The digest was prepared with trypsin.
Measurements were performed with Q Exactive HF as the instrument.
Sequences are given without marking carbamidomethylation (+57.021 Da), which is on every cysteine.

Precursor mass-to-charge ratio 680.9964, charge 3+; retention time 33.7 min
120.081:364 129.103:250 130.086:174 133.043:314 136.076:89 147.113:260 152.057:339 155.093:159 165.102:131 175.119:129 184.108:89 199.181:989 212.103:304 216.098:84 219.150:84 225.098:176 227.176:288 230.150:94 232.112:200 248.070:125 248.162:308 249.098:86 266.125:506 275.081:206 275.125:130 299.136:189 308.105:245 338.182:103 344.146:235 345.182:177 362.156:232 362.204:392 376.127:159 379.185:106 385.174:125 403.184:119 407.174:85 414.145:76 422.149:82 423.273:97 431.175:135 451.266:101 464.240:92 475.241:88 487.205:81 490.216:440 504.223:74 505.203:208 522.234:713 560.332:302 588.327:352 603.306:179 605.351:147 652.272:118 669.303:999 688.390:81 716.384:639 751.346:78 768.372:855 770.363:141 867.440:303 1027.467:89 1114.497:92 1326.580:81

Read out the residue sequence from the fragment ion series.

Charge 3+ and m/z 680.9964 put the neutral mass of the precursor at 2039.967 Da.

y ladder from the C-terminus, baseline water + proton = 19.018:
y1 147.113: +128.095 = K
y2 248.162: +101.049 = T
y3 362.204: +114.042 = N
y4 522.234: +160.030 = C(+57.02)
y5 669.303: +147.069 = F
y6 768.372: +99.069 = V
y7 867.440: +99.068 = V
y8 1027.467: +160.027 = C(+57.02)
y9 1114.497: +87.030 = S
Delta (MH+ - last y): 926.48 = an unread stretch

With a proton (1.007) as the starting point, the b ladder from the N-terminus reads:
b2 227.176: +226.169 = perhaps L/I + L/I
b4 451.266: +224.090 = a gap consistent with H + S
b5 588.327: +137.061 = H
b6 716.384: +128.057 = Q

Across the two ladders, b 716.384 to the complement of y 1114.497: 211.10 = a gap consistent with N + P

Combined: (226.169 Da)(224.090 Da)HQ(211.10 Da)SCVVFCNTK. These steps give only the mass of each gap.

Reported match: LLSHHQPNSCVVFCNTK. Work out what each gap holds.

- LL: calculated 226.168, observed 226.169
- SH: calculated 224.091, observed 224.090
- PN: calculated 211.096, observed 211.10
Total: 2039.967 Da calculated, 2039.967 Da from the precursor.

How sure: 0.99
Peak assignments:
| m/z | ion |
|---|---|
| 120.08 | immonium F |
| 129.10 | y1-18 |
| 130.09 | y1-17 |
| 133.04 | immonium C(cam) |
| 147.11 | y1 |
| 184.11 | PN-28 internal |
| 199.18 | a2 |
| 212.10 | PN internal |
| 216.10 | NT internal |
| 225.10 | SH internal |
| 227.18 | b2 |
| 230.15 | y2-18 |
| 248.07 | SC internal |
| 248.16 | y2 |
| 266.13 | HQ internal |
| 275.08 | CN internal |
| 275.13 | HH internal |
| 299.14 | PNS internal |
| 308.11 | FC internal |
| 338.18 | LSH internal |
| 344.15 | SHH-18 internal |
| 362.16 | SHH internal |
| 362.20 | y3 |
| 376.13 | CNT internal |
| 403.18 | HHQ internal |
| 407.17 | VFC internal |
| 422.15 | FCN internal |
| 423.27 | a4 |
| 451.27 | b4 |
| 464.24 | b8^2+ |
| 475.24 | LSHH internal |
| 490.22 | SHHQ internal |
| 504.22 | y4-18 |
| 505.20 | y4-17 |
| 522.23 | y4 |
| 560.33 | a5 |
| 588.33 | b5 |
| 652.27 | y5-17 |
| 669.30 | y5 |
| 688.39 | a6 |
| 716.38 | b6 |
| 751.35 | y6-17 |
| 768.37 | y6 |
| 867.44 | y7 |
| 1027.47 | y8 |
| 1114.50 | y9 |